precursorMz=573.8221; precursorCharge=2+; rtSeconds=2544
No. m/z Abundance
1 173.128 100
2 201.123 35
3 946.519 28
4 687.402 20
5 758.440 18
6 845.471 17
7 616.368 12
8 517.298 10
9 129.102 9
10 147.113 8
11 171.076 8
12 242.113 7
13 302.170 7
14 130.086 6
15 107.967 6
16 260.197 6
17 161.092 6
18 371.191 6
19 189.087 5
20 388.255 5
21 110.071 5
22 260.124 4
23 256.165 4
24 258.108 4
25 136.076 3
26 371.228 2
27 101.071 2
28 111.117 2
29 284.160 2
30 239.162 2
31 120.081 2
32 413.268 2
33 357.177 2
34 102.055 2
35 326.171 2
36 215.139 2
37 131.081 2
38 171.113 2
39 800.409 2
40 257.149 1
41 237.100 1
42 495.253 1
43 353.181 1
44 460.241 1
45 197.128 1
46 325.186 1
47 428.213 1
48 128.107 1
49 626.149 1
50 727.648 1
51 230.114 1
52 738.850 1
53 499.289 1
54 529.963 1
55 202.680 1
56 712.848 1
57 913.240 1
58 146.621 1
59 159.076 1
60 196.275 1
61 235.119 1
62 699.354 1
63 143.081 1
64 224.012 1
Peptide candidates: {"SLTSAAVEQIK": 0.99}
PTMs: none | Chemical formula: C49H87N13O18 | Calculated mass: 1145.6292 Da | Mass error: +0.4 ppm | Explained intensity: 87% | Bonds covered: 9 of 10 | Precursor neutral mass: 1145.630 Da
Fragment ions:
101.071 Imm-Q
102.055 Imm-E
129.102 y1-H2O
130.086 y1-NH3
131.081 int(SA-CO)
143.081 int(AA)
147.113 y1
159.076 int(SA)
161.092 int(TS-CO)
171.076 int(TS-H2O)
171.113 int(AV)
173.128 a2
189.087 int(TS)
197.128 int(LT-H2O)
201.123 b2
215.139 int(LT)
230.114 int(SAA)
242.113 int(TSA-H2O)
258.108 int(EQ)
260.124 int(TSA)
260.197 y2
284.160 b3-H2O
302.170 b3
357.177 int(VEQ)
371.191 b4-H2O
371.228 y3-NH3
388.255 y3
428.213 int(AVEQ)
460.241 b5
499.289 y4-H2O
517.298 y4
616.368 y5
687.402 y6
758.440 y7
845.471 y8
946.519 y9

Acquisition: Sample: Homo sapiens. Conditions of this sample: material: cells; method: Q Exactive LC-MS/MS. Acquired with HCD fragmentation.